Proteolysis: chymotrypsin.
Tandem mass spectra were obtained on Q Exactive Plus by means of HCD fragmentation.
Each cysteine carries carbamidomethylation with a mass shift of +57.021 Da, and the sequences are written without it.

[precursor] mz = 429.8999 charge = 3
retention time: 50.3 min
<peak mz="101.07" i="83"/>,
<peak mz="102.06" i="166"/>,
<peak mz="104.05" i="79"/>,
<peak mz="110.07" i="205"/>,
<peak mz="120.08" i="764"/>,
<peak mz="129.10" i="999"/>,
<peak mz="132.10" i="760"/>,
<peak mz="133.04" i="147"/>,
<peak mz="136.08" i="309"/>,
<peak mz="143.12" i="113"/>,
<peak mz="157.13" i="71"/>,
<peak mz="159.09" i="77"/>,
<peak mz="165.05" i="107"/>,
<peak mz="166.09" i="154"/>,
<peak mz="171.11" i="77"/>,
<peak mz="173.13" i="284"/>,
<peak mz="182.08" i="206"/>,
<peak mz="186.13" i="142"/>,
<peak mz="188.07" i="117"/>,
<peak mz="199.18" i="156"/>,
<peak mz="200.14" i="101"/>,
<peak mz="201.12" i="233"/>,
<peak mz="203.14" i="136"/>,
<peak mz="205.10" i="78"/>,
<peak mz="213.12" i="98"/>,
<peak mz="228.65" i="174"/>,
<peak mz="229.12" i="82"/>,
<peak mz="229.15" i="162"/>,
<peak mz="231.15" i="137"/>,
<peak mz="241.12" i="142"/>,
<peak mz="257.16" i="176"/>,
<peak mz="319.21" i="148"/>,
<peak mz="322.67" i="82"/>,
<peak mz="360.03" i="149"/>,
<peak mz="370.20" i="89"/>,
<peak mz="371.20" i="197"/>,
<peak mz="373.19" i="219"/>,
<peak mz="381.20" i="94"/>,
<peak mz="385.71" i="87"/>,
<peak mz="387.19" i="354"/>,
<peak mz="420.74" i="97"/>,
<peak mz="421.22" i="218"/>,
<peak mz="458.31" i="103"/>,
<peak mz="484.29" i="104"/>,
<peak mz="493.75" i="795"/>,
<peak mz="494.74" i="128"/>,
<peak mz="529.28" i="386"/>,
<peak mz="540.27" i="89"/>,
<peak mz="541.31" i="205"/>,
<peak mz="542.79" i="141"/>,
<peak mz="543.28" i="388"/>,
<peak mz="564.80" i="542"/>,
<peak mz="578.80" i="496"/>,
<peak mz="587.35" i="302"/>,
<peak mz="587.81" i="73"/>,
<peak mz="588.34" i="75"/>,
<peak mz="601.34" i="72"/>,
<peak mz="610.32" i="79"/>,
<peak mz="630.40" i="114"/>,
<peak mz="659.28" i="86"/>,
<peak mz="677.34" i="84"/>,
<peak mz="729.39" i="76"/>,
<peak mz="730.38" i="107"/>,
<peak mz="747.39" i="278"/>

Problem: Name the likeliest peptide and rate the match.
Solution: VRDLGCERVAL
Match probability: 0.99
Lower-ranked matches: none in contention

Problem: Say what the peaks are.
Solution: 102.06 is immonium E, 120.08 is b2-NH3++, 132.10 is y1+, 133.04 is immonium C(cam), 203.14 is y2+, 371.20 is b3+, 458.31 is y4+, 484.29 is b4+, 493.75 is b8++, 541.31 is b5+, 543.28 is b9++, 578.80 is b10++, 587.35 is y5+

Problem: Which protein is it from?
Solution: 2-(3-amino-3-carboxypropyl)histidine synthase subunit 2 (DPH2, Q9BQC3), residues 42 to 52.

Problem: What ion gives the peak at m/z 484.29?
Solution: What appears at m/z 484.29 is b4+, namely the first 4 residues (VRDL), charge 1+.